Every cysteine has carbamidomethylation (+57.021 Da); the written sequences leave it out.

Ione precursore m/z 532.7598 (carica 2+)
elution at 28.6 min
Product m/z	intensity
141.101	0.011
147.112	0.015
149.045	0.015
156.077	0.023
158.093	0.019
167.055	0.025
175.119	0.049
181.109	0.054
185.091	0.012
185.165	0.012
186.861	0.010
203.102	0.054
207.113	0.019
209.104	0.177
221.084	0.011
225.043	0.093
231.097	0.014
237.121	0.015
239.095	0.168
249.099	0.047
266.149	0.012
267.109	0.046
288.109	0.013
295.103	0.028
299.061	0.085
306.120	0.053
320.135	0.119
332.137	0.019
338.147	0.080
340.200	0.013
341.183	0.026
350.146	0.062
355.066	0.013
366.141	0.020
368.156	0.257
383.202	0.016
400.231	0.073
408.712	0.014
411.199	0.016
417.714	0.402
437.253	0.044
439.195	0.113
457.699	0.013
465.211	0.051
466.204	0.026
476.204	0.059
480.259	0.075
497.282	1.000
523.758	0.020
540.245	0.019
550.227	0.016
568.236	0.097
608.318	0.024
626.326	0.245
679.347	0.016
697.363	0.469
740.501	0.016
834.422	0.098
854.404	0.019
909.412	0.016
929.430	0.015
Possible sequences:
#1 TEHAEPPAGR [0.99]
Mods: none
Share of listed intensity explained: 79%
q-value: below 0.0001
Protein match: Acriflavin resistance protein (B9G79_14055, A0A1Z3NAZ1)
Position in protein: 209-218
Protein's organism: Bdellovibrio bacteriovorus
Neutral mass: 1063.505 Da
Matched peaks:
- y5, 497.282
- y7, 697.363
- y8^2, 417.714
- b3, 368.156
- y6, 626.326
- int HA, 209.104
- int EHA-H2O, 320.135
- b4, 439.195
- y8, 834.422
- b5, 568.236
- int EHA, 338.147
- y5-NH3, 480.259
- y4, 400.231
- b3-H2O, 350.146
- int HA-CO, 181.109
- a2, 203.102
- y1, 175.119
- int EH-H2O, 249.099
- int EH, 267.109
- y6-H2O, 608.318
- precursor-H2O^2, 523.758
- y1-NH3, 158.093
- a5, 540.245
- y4-NH3, 383.202
- y7-H2O, 679.347
- a4, 411.199
- b5-H2O, 550.227
- y8-H2O^2, 408.712
- b2, 231.097
- int PPA, 266.149

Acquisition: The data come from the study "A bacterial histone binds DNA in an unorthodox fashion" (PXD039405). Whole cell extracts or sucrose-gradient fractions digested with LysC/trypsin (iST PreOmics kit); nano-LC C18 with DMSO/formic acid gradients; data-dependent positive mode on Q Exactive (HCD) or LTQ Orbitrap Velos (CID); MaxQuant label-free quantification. Sample details: organism: Bdellovibrio bacteriovorus; material: cells; extract: whole cell extract; method: Q Exactive, HCD, 120 min gradient. Enzyme used for proteolysis: trypsin. Fragmentation: HCD.